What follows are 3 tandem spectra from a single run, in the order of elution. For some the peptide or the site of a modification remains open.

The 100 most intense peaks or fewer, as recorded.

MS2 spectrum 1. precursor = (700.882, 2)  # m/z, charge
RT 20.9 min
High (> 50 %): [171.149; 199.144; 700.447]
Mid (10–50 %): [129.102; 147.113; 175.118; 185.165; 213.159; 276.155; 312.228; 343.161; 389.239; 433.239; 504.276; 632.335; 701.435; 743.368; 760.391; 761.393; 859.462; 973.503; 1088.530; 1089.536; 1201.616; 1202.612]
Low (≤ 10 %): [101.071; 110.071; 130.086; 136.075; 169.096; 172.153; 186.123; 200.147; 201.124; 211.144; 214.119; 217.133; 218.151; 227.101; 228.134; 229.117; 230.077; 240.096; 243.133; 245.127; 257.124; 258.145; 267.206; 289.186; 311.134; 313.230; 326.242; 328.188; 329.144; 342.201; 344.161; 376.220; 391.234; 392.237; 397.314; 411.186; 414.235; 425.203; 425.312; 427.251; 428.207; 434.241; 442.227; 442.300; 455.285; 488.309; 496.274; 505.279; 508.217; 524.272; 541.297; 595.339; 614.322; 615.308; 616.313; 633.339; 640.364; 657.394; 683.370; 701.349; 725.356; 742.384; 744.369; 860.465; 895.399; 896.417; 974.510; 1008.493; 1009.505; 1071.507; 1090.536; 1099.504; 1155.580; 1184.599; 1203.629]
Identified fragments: y1+ +K = 147.11, y2+ +A = 218.15, y3+ +A = 289.19, y4+ +S = 376.22, y5+ +G = 433.24, y6+ +A = 504.28, y7+ +Q = 632.34, y8+ +Q = 760.39, y9+ +V = 859.46, y10+ +N = 973.50, y11+ +D = 1088.53, y12+ +I = 1201.62, b2+ +VV = 199.14, b3+ +I = 312.23, b4+ +D = 427.25, b5+ +N = 541.30, b6+ +V = 640.36, y1-H2O+ = 129.10, y1-NH3+ = 130.09, y2-NH3+ = 201.12, y7-H2O+ = 614.32, y7-NH3+ = 615.31, y8-H2O+ = 742.38, y8-NH3+ = 743.37, y11-NH3+ = 1071.51, b5-NH3+ = 524.27, a2+ = 171.15, internal VI-CO = 185.17, internal NV-CO = 186.12, internal VI = 213.16, internal NV = 214.12, internal VQ = 228.13, internal ID = 229.12, internal DN = 230.08, internal QQ = 257.12, internal VID = 328.19, internal DNV = 329.14, internal IDN = 343.16, internal VIDN = 442.23, immonium Q = 101.07, a2+ iso1 = 172.15, b2+ iso1 = 200.15, b3+ iso1 = 313.23, internal IDN iso1 = 344.16, y5+ iso1 = 434.24, y6+ iso1 = 505.28, y7-NH3+ iso1 = 616.31, y7+ iso1 = 633.34, y8-NH3+ iso1 = 744.37, y8+ iso1 = 761.39, y9+ iso1 = 860.47, y10+ iso1 = 974.51, y11+ iso1 = 1089.54, y11+ iso2 = 1090.54, y12+ iso1 = 1202.61
Ranked matches:
- VVIDNVQQAGSAAK as its M+1 isotope (confidence 0.99)
Theoretical neutral mass: 1398.7467 Da
Intensity explained: 69%
Bond coverage: 12 of 13

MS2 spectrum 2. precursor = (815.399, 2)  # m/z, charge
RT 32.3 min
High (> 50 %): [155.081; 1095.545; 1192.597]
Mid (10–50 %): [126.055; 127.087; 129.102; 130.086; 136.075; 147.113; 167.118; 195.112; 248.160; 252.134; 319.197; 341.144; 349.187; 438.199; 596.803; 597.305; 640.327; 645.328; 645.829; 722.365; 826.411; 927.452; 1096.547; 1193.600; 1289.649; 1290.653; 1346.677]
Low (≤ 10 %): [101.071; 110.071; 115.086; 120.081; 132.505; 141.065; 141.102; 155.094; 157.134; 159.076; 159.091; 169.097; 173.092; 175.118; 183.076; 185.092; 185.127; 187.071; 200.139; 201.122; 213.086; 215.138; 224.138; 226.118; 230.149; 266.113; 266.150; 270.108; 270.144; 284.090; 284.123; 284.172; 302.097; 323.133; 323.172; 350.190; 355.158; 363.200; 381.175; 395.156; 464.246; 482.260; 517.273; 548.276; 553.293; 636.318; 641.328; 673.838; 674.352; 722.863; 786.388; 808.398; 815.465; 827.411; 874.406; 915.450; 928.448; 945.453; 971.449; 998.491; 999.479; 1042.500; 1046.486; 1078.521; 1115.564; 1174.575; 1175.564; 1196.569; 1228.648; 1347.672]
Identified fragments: y1+ +K = 147.11, y2+ +T = 248.16, y3+ +A = 319.20, y4+ +Y = 482.26, y5+ +A = 553.29, y6+ +S = 640.33, y7+ +W = 826.41, y8+ +T = 927.45, y9+ +A = 998.49, y10+ +P = 1095.55, y10++ = 548.28, y11+ +P = 1192.60, y11++ = 596.80, y12+ +P = 1289.65, y12++ = 645.33, y13+ +G = 1346.68, y13++ = 673.84, y14++ +P = 722.37, b2+ +AD = 187.07, b3+ +P = 284.12, b4+ +G = 341.14, b5+ +P = 438.20, y1-H2O+ = 129.10, y1-NH3+ = 130.09, y2-H2O+ = 230.15, y4-H2O+ = 464.25, y7-H2O+ = 808.40, y10-NH3+ = 1078.52, y11-NH3+ = 1175.56, y12-H2O++ = 636.32, b3-H2O+ = 266.11, b4-H2O+ = 323.13, a2+ = 159.08, internal PG-CO = 127.09, internal PA-CO = 141.10, internal PG = 155.08, internal PP-CO = 167.12, internal PA = 169.10, internal AT = 173.09, internal DP-CO = 185.09, internal PP = 195.11, internal DP = 213.09, internal PGP = 252.13, internal PPA = 266.15, internal DPG = 270.11, internal PAT = 270.14, internal PGPP = 349.19, internal PPPA = 363.20, internal PGPPPA = 517.27, immonium Y = 136.08, immonium W = 159.09, internal PGPP iso1 = 350.19, y11++ iso1 = 597.31, y6+ iso1 = 641.33, y12++ iso1 = 645.83, y14++ iso1 = 722.86, y7+ iso1 = 827.41, y8+ iso1 = 928.45, y10+ iso1 = 1096.55, y11+ iso1 = 1193.60, y12+ iso1 = 1290.65, y13+ iso1 = 1347.67
Ranked matches:
- ADPGPPPATWSAYATK (confidence 0.75)

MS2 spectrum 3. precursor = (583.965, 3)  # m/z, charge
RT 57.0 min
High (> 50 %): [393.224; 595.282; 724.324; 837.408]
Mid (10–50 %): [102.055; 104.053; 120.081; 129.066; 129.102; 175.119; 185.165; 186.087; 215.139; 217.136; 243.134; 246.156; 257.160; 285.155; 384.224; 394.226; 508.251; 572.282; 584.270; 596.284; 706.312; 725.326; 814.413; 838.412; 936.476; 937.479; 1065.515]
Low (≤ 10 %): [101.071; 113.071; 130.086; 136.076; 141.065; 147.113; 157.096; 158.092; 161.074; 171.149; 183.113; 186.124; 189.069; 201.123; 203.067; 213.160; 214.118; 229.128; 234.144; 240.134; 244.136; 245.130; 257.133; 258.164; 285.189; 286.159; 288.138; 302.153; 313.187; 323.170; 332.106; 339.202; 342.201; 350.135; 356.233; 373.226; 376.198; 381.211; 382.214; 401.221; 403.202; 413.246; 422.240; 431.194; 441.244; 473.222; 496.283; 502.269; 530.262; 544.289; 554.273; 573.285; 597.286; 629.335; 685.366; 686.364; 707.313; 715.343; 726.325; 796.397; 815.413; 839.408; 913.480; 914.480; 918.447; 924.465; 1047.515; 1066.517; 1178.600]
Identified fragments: y1+ +R = 175.12, y2+ +A = 246.16, y3+ +F = 393.22, y4+ +D = 508.25, y5+ +S = 595.28, y6+ +E = 724.32, y7+ +I = 837.41, y8+ +V = 936.48, y9+ +E = 1065.52, y10+ +L = 1178.60, b2+ +AG = 129.07, b3+ +G = 186.09, b4+ +V = 285.16, b5+ +V = 384.22, b6+ +G = 441.24, b7+ +M = 572.28, b8+ +L = 685.37, b9+ +E = 814.41, b10+ +V = 913.48, y2-NH3+ = 229.13, y3-NH3+ = 376.20, y6-H2O+ = 706.31, y9-H2O+ = 1047.52, b7-H2O+ = 554.27, b9-H2O+ = 796.40, a2+ = 101.07, a3+ = 158.09, a4+ = 257.16, a7+ = 544.29, internal GV-CO = 129.10, internal GV = 157.10, internal GM-CO = 161.07, internal VI-CO = 185.17, internal GM = 189.07, internal SD = 203.07, internal VI = 213.16, internal GGV = 214.12, internal LE-CO = 215.14, internal ML-CO = 217.14, internal LE = 243.13, internal ML = 245.13, internal VGM = 288.14, internal GML = 302.15, internal GGVV = 313.19, internal ESD = 332.11, internal LEV = 342.20, internal SDF = 350.14, internal VGML = 401.22, internal GMLE = 431.19, immonium E = 102.06, immonium M = 104.05, immonium F = 120.08, internal LE iso1 = 244.14, a4+ iso1 = 258.16, b4+ iso1 = 286.16, y3+ iso1 = 394.23, b7+ iso1 = 573.29, y5+ iso1 = 596.28, y5+ iso2 = 597.29, b8+ iso1 = 686.36, y6-H2O+ iso1 = 707.31, y6+ iso1 = 725.33, y6+ iso2 = 726.33, b9+ iso1 = 815.41, y7+ iso1 = 838.41, y7+ iso2 = 839.41, b10+ iso1 = 914.48, y8+ iso1 = 937.48, y9+ iso1 = 1066.52
Ranked matches:
- AGGVVGMLEVIESDFAR (confidence 0.99)
Theoretical neutral mass: 1748.8767 Da
Intensity explained: 87%
Bond coverage: 15 of 16

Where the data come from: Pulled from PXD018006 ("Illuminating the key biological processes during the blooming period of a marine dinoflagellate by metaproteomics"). Species of origin: Prorocentrum donghaiense. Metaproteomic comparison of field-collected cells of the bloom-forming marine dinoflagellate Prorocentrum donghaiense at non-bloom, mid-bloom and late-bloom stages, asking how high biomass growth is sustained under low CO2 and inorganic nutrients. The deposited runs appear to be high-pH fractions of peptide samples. Sample conditions: material: cells (field phytoplankton); setting: coastal sea, dinoflagellate bloom area; extract: tryptic peptides, high-pH reversed-phase fraction. The peptides result from digestion with trypsin. MS2 spectra: HCD, acquired on Q Exactive HF.